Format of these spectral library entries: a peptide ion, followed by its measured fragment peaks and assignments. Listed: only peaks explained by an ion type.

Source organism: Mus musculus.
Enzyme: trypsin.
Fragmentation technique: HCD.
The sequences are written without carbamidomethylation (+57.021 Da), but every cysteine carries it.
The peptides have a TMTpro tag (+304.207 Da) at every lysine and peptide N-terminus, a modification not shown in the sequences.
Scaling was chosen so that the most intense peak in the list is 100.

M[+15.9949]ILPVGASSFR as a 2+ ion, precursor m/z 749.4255
158.09/1 <y1-NH3>
175.12/3 <y1>
305.16/1 <y2-NH3>
305.21/1 <intact tag>
452.25/2 <b1>
501.34/2 <b2-CH4SO>
565.33/2 <b2>
614.42/4 <b3-CH4SO>
624.31/1 <y6>
678.42/4 <b3>
706.35/3 <y7-NH3>
717.42/100 <prec-CH4SO(2+)>
803.40/1 <y8-NH3>
820.43/8 <y8>
933.51/4 <y9>
1046.60/4 <y10>
Reliability: almost certain

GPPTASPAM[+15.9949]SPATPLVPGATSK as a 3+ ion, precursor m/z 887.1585
141.10/3 <internal-PA-CO>
155.08/3 <internal-PG>
169.10/5 <internal-PA>
183.15/7 <internal-PL-CO>
211.14/11 <internal-PL>
252.13/3 <internal-PTA-H2O>
270.14/7 <internal-PTA>
310.21/4 <internal-PLV>
316.13/5 <internal-PAM[+15.9949]>
362.24/6 <b1>
403.16/5 <internal-SPAM[+15.9949]>
432.76/15 <y6(2+)>
451.32/5 <y1>
538.35/8 <y2>
579.35/3 <internal-PATPLV>
639.40/9 <y3>
657.39/5 <b4>
710.44/4 <y4>
728.43/14 <b5>
767.46/6 <y5>
787.46/3 <a6>
797.45/7 <b6-H2O>
815.46/38 <b6>
846.50/3 <y6-H2O>
864.51/100 <y6>
963.58/6 <y7>
983.55/10 <b8>
1066.58/3 <b9-CH4SO>
1130.58/11 <b9>
1153.62/3 <b10-CH4SO>
1173.72/18 <y9>
1199.60/4 <b10-H2O>
1217.62/20 <b10>
1385.71/3 <b12>
1486.76/11 <b13>
1795.96/3 <b16>
Reliability: almost certain

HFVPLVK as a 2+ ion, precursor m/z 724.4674
305.21/13 <intact tag>
414.28/16 <a1>
442.27/45 <b1>
451.32/37 <y1>
550.39/17 <y2>
561.35/11 <a2>
589.34/49 <b2>
660.41/13 <a3>
663.47/4 <y3>
688.41/72 <b3>
760.52/100 <y4>
859.59/15 <y5>
898.55/5 <b5>
997.61/5 <b6>
1006.66/8 <y6>
Reliability: almost certain